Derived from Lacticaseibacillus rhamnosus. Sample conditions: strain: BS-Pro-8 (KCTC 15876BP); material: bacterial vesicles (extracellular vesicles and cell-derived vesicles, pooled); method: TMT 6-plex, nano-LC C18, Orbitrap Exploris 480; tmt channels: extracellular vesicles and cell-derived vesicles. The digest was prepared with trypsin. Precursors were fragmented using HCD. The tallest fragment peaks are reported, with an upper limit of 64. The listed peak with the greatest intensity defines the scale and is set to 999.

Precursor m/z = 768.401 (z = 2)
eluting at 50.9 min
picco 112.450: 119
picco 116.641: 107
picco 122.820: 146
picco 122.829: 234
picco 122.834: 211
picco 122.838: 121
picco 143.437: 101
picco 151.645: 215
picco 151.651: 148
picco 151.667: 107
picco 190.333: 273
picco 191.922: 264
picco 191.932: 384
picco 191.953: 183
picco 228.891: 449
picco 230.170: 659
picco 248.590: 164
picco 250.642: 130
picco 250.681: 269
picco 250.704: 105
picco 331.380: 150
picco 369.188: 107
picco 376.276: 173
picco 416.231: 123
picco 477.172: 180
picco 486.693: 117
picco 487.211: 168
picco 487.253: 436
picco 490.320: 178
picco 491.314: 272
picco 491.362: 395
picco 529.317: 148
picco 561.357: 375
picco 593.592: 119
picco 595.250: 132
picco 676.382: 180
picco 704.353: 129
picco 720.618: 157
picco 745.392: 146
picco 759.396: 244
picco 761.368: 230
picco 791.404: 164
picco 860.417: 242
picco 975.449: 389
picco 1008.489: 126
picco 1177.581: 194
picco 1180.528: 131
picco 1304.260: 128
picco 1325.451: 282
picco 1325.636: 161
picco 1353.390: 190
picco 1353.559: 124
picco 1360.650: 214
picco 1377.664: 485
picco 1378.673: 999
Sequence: [TMT6plex]-EGLSEDDANK[TMT6plex]
Estimated probability: 0.99
Alternative assignments: none in contention
Chemical formula: C58[13C]8H108N14[15N]2O25
Bonds covered: 8 of 9
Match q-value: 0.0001
Taxon: Lacticaseibacillus rhamnosus
Precursor neutral mass: 1534.787 Da
Residues the ladder does not order: S4-E5
Labelled peaks: intact tag at 230.170; y1 at 376.276; b2 at 416.231; y2 at 490.320; b3 at 529.317; y3 at 561.357; y4 at 676.382; b5 at 745.392; precursor-H2O++ at 759.396; y5 at 791.404; b6 at 860.417; b7 at 975.449; y9 at 1177.581